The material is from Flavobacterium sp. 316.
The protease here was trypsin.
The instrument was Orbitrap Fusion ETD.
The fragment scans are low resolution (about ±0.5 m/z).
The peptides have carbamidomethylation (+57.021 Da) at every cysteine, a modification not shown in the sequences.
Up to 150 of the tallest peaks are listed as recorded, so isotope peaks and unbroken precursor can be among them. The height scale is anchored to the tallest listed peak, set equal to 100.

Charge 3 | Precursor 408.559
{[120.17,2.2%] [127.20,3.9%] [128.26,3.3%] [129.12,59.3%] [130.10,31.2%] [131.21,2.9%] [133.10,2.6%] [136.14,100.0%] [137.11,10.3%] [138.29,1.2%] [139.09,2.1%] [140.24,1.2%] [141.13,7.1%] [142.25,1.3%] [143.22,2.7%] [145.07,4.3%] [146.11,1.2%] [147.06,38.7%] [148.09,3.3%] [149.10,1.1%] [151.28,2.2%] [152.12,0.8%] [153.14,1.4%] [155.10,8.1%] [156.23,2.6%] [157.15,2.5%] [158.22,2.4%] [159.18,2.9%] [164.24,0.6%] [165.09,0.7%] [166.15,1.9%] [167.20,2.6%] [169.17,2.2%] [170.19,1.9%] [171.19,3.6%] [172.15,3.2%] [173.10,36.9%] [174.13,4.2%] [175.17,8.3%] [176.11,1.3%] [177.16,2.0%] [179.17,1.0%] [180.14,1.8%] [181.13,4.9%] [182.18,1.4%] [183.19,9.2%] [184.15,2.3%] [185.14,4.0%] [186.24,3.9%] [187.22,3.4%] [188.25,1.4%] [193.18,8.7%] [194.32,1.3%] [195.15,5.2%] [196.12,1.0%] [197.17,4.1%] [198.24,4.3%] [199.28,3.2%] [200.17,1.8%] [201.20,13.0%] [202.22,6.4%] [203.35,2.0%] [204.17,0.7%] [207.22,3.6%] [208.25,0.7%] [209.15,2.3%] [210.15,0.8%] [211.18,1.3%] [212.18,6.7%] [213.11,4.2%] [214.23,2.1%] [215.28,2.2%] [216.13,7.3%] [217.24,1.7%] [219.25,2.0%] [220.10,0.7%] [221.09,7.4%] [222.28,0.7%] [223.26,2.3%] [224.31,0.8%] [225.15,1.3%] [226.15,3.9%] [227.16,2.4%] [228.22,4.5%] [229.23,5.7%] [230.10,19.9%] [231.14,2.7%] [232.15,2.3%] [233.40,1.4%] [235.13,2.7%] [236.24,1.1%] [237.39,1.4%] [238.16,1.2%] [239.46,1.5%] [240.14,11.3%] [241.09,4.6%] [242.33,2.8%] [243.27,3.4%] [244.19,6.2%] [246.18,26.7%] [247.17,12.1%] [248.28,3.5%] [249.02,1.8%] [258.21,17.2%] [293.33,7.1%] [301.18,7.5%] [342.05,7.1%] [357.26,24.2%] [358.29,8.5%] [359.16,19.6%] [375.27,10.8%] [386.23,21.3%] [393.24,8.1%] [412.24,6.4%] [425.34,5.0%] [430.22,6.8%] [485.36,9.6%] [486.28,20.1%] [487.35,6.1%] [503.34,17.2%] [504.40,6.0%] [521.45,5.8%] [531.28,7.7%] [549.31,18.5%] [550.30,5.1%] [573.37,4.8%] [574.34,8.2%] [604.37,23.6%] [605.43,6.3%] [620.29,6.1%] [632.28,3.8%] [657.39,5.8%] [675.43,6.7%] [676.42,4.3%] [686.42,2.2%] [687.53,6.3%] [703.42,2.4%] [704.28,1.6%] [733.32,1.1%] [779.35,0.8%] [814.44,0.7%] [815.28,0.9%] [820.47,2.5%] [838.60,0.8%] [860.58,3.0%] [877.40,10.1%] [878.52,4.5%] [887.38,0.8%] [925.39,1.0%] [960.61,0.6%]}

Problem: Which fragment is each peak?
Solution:
| m/z | ion |
|---|---|
| 147.06 | y1 +K |
| 246.18 | y2 +V |
| 375.27 | y3 +E |
| 503.34 | y4 +Q |
| 604.37 | y5 +T |
| 675.43 | y6 +A |
| 216.13 | b2 +KS |
| 386.23 | b4 +LG |
| 549.31 | b5 +Y |
| 620.29 | b6 +A |
| 129.12 | y1-H2O |
| 228.22 | y2-H2O |
| 357.26 | y3-H2O |
| 485.36 | y4-H2O |
| 486.28 | y4-NH3 |
| 136.14 | immonium Y |
| 358.29 | y3-H2O iso1 |
| 487.35 | y4-NH3 iso1 |
| 504.40 | y4 iso1 |
| 550.30 | b5 iso1 |
| 605.43 | y5 iso1 |

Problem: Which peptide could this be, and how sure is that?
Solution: {"KSLGYATQEVK": "99%"}

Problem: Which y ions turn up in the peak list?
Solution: y1, y2, y3, y4, y5 and y6.

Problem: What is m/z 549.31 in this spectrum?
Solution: m/z 549.31, ion b5, the first 5 residues (KSLGY), charge 1+.

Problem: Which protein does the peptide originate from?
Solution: Vitamin B12 transporter BtuB (btuB_5, A0AAC9D243, Flavobacterium anhuiense), residues 116 to 126 (not unique: other genes encoding it, 2).

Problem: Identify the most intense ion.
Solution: Ion: immonium Y. m/z: 136.14. Corresponds to the immonium ion of tyrosine.